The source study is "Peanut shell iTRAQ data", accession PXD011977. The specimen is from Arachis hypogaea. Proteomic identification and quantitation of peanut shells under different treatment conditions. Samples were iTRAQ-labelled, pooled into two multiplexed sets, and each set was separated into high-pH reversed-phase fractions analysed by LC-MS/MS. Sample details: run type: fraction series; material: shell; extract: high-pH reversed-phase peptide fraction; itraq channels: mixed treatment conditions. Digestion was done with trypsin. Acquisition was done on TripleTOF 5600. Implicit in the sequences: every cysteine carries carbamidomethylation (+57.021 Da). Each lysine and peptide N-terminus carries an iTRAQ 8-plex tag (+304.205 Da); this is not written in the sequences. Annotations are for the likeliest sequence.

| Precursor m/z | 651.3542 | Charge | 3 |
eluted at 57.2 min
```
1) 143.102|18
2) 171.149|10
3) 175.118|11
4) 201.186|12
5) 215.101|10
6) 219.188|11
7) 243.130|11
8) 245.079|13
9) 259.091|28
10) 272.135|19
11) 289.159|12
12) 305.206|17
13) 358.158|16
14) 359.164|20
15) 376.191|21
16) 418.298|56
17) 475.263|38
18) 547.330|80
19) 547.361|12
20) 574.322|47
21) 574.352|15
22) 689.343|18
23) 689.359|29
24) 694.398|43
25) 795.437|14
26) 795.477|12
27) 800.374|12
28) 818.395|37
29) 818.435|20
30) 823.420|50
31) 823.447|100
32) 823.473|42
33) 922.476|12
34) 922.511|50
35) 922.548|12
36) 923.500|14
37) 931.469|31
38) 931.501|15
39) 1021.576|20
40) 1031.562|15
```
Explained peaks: y1 = 175.118, y2 = 289.159, y3 = 376.191, y4 = 475.263, y5 = 574.322, y6 = 689.359, y7 = 818.395, y8 = 931.469, b1 = 418.298, b2 = 547.330, b3 = 694.398, b4 = 823.447, b5 = 922.511, b6 = 1021.576, y2-NH3 = 272.135, y3-NH3 = 359.164, y7-H2O = 800.374, internal DV = 215.101, internal LE = 243.130, internal LED = 358.158
Proposed peptide: LEFEVVLEDVVSNR
Assignment confidence: 0.99
Other possibilities: none
Mods: only the fixed ones | Formula: C80[13C]7H142N21[15N]O28 | Share of listed intensity explained: 65% | Bond coverage: 13 of 13 | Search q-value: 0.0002